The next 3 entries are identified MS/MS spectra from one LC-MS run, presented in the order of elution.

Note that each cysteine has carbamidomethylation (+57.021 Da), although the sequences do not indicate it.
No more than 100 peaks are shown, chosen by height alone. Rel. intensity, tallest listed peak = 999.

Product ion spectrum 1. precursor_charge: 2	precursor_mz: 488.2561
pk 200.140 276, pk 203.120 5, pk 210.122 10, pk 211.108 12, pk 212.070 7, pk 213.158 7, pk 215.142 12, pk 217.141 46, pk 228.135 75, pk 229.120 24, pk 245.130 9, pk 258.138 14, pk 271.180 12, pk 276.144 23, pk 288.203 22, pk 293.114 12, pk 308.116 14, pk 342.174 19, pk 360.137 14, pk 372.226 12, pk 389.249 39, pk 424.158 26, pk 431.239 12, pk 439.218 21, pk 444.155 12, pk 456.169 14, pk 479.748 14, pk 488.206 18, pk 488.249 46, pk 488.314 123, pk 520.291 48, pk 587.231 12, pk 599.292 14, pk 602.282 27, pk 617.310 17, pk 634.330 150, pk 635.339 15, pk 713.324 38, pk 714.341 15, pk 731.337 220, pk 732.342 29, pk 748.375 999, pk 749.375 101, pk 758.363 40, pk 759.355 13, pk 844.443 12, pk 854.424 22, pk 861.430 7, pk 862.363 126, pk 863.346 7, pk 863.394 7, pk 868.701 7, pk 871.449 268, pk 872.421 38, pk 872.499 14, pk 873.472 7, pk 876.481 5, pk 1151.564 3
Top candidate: NINNMTIR - 0.99
Precursor error: +0.9 ppm; Observed mass: 974.498 Da
Explained peaks: 748.375 -> y6, 200.140 -> a2, 731.337 -> y6-NH3, 634.330 -> y5, 749.375 -> y6 iso1, 228.135 -> b2, 520.291 -> y4, 389.249 -> y3, 732.342 -> y6-NH3 iso1, 288.203 -> y2, 342.174 -> b3, 617.310 -> y5-NH3, 635.339 -> y5 iso1, 479.748 -> precursor-NH3++, 431.239 -> y7++, 372.226 -> y3-NH3, 211.108 -> b2-NH3, 271.180 -> y2-NH3, 844.443 -> y7-NH3, 210.122 -> b2-H2O

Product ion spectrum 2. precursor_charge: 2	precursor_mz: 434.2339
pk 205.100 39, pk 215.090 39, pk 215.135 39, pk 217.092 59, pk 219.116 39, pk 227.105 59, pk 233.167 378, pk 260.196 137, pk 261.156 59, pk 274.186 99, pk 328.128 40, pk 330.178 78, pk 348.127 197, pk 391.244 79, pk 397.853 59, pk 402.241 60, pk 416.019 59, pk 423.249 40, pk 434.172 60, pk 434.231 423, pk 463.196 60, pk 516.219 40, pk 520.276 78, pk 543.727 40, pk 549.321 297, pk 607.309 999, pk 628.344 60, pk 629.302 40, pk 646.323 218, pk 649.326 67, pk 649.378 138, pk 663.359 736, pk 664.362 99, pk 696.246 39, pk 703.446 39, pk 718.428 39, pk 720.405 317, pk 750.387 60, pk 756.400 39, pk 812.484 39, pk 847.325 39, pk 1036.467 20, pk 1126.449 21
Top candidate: FISEMLK - 0.99
Precursor error: -4.5 ppm; Observed mass: 866.453 Da
Explained peaks: 607.309 -> y5, 434.231 -> precursor++, 233.167 -> a2, 720.405 -> y6, 260.196 -> y2, 391.244 -> y3, 330.178 -> b3-H2O, 520.276 -> y4, 261.156 -> b2

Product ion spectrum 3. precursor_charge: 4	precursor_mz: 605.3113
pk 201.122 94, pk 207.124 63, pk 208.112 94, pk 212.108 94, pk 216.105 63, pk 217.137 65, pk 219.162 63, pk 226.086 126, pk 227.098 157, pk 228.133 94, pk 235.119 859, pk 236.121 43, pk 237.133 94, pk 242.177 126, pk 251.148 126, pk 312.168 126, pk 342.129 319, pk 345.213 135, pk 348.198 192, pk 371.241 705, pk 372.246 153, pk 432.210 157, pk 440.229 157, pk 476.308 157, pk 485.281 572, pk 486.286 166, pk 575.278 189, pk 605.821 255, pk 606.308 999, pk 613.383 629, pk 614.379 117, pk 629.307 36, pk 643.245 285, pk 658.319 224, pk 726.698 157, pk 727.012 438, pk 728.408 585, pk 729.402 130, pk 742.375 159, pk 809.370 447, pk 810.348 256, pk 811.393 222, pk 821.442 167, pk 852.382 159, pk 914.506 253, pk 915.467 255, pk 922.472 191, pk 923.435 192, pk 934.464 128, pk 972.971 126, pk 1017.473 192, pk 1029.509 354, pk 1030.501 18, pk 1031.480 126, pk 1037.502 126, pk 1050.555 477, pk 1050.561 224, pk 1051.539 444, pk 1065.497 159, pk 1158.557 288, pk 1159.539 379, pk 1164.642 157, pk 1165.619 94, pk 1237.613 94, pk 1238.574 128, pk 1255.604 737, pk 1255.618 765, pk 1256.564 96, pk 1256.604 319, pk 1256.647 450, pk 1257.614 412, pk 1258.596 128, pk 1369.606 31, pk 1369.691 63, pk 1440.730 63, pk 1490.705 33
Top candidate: LKPHLMSQDIPEDWDKNPVR - 0.90
Precursor error: -0.0 ppm; Observed mass: 2417.216 Da
Explained peaks: 1255.604 -> y10, 371.241 -> y3, 613.383 -> y5, 728.408 -> y6, 485.281 -> y4, 1050.555 -> b9, 1257.614 -> y10 iso2, 1029.509 -> y8, 342.129 -> int(PED), 1256.604 -> y10 iso1, 1158.557 -> y9, 486.286 -> y4 iso1, 742.375 -> y12++, 476.308 -> b4, 372.246 -> y3 iso1, 1238.574 -> y10-NH3, 1031.480 -> y17-H2O++, 1237.613 -> y10-H2O

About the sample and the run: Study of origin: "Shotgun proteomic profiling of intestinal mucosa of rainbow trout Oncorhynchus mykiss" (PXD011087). Origin (species): Oncorhynchus mykiss. Sample conditions: material: posterior intestinal mucosa; treatment: Yersinia ruckeri biotype 1 (CSF007-82) bath exposure; time: 3 days post exposure; extract: FASP tryptic digest. Enzyme used for proteolysis: trypsin. Analysis was carried out on TripleTOF 5600.